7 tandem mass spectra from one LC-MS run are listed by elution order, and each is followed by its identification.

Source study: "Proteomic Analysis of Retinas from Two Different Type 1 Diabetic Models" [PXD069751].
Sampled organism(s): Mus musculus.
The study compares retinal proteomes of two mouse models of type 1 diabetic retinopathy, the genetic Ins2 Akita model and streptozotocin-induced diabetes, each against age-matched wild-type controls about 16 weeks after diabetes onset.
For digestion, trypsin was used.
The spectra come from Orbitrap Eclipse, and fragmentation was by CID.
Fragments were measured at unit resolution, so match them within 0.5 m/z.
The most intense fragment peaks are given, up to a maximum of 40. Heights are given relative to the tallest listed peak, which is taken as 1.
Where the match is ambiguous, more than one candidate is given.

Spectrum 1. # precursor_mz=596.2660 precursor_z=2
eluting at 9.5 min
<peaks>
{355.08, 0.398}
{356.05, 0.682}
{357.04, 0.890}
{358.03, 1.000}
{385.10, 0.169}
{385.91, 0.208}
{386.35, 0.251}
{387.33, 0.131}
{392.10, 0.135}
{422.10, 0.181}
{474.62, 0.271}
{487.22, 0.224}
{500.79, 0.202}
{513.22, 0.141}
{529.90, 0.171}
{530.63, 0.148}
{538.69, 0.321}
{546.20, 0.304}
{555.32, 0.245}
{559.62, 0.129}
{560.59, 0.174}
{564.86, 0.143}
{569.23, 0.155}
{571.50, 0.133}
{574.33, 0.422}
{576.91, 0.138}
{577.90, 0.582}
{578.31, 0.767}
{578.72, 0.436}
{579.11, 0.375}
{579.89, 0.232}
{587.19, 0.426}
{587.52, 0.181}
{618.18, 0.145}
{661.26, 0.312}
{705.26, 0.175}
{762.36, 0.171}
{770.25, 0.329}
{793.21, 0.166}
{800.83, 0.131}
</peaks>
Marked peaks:
487.22: y4+
574.33: y5+
661.26: y6+
618.18: b6+
705.26: b7+
385.10: b4-H2O+
513.22: b5-H2O+
386.35: y3+ or y7-H2O++
587.19: prec-H2O++
Peptide: EDSAQSSTPNR
How sure: 0.99
Precursor mass error: +0.9 ppm

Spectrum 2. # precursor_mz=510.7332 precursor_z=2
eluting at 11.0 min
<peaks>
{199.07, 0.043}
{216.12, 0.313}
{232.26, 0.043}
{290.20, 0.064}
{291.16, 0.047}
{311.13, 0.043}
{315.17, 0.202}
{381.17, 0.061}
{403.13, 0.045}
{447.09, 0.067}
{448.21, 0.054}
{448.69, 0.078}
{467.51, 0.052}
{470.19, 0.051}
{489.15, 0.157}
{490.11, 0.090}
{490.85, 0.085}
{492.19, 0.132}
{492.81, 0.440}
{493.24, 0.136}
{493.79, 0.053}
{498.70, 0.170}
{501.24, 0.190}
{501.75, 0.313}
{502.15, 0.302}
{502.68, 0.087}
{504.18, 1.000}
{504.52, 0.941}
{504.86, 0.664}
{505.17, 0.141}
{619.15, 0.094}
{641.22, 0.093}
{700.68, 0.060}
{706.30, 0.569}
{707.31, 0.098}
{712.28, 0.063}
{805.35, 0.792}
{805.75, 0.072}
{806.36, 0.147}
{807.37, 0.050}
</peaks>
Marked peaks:
232.26: y2+
619.15: y5+
706.30: y6+
805.35: y7+
403.13: y7++
216.12: b2+
315.17: b3+
199.07: b2-NH3+
501.75: prec-H2O++
707.31: y6+ 13C
Peptide: SQVSEEEGR
How sure: 0.99
Precursor mass error: -0.1 ppm

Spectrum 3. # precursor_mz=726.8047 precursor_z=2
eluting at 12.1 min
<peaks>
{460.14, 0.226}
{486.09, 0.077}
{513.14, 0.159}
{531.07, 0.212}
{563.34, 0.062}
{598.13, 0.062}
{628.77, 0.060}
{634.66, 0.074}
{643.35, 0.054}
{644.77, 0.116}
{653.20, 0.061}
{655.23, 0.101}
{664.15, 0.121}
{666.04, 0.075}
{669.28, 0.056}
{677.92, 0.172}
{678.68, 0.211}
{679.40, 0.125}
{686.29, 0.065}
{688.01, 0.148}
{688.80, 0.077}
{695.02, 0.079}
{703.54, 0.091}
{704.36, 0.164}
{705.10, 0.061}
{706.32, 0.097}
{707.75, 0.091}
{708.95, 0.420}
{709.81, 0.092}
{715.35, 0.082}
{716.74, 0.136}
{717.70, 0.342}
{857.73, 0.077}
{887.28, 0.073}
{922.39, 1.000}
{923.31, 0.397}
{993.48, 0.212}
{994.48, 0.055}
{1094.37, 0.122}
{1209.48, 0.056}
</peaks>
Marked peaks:
922.39: y8+
993.48: y9+
1094.37: y10+
1209.48: y11+
460.14: b4+
531.07: b5+
715.35: b7+
513.14: b5-H2O+
717.70: prec-H2O++
923.31: y8+ 13C
994.48: y9+ 13C
Peptide: NEDTAPSTC[+57.0215]QSSR
How sure: 0.90
Precursor mass error: +0.1 ppm

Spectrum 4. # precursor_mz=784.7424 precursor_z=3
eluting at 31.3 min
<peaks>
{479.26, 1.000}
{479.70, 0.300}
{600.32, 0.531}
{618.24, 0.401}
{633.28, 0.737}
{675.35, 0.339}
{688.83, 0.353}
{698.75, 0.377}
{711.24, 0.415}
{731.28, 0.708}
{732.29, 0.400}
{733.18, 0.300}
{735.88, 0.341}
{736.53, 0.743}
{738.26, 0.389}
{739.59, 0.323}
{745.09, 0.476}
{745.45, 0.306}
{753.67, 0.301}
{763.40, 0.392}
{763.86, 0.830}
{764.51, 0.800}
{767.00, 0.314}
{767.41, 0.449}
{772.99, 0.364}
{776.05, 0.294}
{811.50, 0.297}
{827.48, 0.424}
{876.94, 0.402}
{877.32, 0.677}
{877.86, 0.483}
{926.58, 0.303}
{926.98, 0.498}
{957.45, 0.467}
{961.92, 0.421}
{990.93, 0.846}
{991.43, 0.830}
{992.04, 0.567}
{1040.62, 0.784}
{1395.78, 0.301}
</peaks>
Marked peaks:
618.24: y6+
675.35: y7+
957.45: y10+
763.86: y15++
877.32: y17++
926.98: y18++
990.93: y19++
1040.62: y20++
600.32: b6+
827.48: b8+
1395.78: b13+
698.75: b13++
Peptide: SGQVEVNITEKPLPQGGPGSTTR
How sure: 0.90
Precursor mass error: -1.2 ppm

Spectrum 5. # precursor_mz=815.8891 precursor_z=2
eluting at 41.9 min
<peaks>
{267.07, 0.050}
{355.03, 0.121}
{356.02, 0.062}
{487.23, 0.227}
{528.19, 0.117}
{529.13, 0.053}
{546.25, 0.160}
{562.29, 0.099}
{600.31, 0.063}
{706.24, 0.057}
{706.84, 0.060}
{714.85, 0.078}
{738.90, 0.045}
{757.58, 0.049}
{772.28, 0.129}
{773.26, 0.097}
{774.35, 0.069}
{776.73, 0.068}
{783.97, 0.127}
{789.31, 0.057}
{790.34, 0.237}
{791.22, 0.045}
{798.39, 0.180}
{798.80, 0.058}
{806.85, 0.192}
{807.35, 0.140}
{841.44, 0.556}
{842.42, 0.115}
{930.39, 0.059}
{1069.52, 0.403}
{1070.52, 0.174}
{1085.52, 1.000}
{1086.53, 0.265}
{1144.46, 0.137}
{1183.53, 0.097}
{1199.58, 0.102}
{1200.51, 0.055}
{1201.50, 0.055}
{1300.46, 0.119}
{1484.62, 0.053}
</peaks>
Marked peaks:
487.23: y4+
600.31: y5+
841.44: y8+
1085.52: y10+
1199.58: y11+
1300.46: y12+
714.85: y13++
546.25: b5+
790.34: b7+
1144.46: b11+
1201.50: b12+
1484.62: b14+
528.19: b5-H2O+
772.28: b7-H2O+
1183.53: b12-H2O+
806.85: prec-H2O++
791.22: b7+ 13C
842.42: y8+ 13C
1086.53: y10+ 13C
1200.51: y11+ 13C
Peptide: MAQTNPM[+15.9949]PGSLGPWK
How sure: 0.98
Precursor mass error: -0.4 ppm

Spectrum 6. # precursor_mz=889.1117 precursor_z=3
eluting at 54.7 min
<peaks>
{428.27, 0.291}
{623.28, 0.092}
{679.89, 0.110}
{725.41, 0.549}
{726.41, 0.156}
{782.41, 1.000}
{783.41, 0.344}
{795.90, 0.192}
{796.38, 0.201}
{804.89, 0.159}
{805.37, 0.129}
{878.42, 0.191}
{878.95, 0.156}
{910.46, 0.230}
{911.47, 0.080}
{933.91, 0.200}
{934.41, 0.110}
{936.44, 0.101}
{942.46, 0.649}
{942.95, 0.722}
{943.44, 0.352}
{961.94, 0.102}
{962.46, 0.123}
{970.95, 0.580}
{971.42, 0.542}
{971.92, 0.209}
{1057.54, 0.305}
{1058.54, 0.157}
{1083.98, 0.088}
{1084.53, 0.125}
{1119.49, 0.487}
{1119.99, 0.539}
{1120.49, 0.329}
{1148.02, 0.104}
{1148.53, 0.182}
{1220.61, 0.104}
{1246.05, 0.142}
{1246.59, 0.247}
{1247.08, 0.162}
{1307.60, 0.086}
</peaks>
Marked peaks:
428.27: y4+
725.41: y7+
782.41: y8+
910.46: y9+
1057.54: y10+
1220.61: y11+
1307.60: y12+
805.37: b9+
936.44: b10+
623.28: b13++
679.89: b14++
804.89: b16++
878.42: b17++
942.95: b18++
970.95: b19++
1083.98: b21++
1119.99: b22++
1148.53: b23++
1246.59: b25++
795.90: b16-H2O++
961.94: b19-H2O++
933.91: b18-NH3++ or b18-H2O++
726.41: y7+ 13C
783.41: y8+ 13C
911.47: y9+ 13C
1058.54: y10+ 13C
Peptide: HNPGGPSSAMPLVLSYFQGPEAGPVR
How sure: 0.90
Precursor mass error: +0.5 ppm

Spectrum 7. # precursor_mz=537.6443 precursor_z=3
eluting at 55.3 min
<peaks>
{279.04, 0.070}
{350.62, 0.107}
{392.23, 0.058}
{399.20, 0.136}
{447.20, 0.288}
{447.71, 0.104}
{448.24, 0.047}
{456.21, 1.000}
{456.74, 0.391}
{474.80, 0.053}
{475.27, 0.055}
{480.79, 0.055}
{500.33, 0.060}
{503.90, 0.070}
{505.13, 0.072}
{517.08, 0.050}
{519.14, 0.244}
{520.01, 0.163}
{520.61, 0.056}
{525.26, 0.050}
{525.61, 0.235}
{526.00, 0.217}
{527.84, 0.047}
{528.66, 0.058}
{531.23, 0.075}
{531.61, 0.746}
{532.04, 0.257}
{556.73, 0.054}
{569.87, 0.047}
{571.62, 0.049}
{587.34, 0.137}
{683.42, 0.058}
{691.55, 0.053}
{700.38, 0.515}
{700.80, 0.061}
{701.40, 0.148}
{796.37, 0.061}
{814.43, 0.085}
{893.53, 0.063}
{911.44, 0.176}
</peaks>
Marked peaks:
531.23: y5+
814.43: y8+
911.44: y9+
456.74: y9++
587.34: b5+
700.38: b6+
893.53: y9-H2O+
683.42: b6-NH3+
Peptide: LLTQMLPPSVAEALK
How sure: 0.90
Precursor mass error: -0.2 ppm